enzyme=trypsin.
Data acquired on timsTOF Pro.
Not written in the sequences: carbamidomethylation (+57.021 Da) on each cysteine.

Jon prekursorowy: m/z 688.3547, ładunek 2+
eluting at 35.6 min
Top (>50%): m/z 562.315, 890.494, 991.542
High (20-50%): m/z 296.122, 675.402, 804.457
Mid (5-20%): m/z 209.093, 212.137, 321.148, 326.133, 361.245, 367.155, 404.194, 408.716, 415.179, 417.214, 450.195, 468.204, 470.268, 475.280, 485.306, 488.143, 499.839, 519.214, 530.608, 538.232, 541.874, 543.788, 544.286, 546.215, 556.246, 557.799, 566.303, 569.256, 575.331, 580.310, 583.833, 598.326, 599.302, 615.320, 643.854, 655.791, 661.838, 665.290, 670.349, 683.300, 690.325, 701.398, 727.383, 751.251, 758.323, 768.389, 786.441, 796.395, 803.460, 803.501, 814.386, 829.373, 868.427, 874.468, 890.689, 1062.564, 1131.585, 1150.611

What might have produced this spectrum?
- EPSATSQISNLTK: near certain

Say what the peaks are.
209.093,b2-H2O
296.122,b3-H2O
361.245,y3
367.155,b4-H2O
468.204,b5-H2O
475.280,y4
562.315,y5
566.303,y11-H2O(2+)
615.320,y12-NH3(2+)
675.402,y6
683.300,b7-H2O
786.441,y7-NH3
796.395,b8-H2O
803.460,y7
814.386,b8
890.494,y8
991.542,y9
1062.564,y10
1131.585,y11-H2O